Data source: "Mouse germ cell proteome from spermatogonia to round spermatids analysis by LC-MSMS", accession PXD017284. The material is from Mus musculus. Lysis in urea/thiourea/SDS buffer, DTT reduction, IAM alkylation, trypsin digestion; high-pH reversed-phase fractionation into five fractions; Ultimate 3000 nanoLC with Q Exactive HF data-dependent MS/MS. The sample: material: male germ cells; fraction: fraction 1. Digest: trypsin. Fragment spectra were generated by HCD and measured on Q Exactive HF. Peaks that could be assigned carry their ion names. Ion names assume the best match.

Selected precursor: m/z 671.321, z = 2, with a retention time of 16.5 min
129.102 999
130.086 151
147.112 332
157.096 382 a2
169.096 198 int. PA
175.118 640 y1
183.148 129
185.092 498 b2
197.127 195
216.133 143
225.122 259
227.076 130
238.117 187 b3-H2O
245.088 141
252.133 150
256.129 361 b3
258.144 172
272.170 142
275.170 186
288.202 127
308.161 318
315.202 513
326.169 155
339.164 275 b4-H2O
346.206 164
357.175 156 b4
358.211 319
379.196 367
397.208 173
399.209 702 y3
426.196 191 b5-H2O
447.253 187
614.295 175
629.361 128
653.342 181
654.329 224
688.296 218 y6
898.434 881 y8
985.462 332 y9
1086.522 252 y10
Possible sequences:
- SPATSPISSN(+0.98)SHR	0.98
Formula: C54H88N18O22
Monoisotopic mass: 1340.6321 Da
Bonds covered: 7 of 12
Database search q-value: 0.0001
Source protein: Dual E2 ubiquitin-conjugating enzyme/E3 ubiquitin-protein ligase BIRC6 (Birc6, O88738)
Protein positions: 580-592
Species: Mus musculus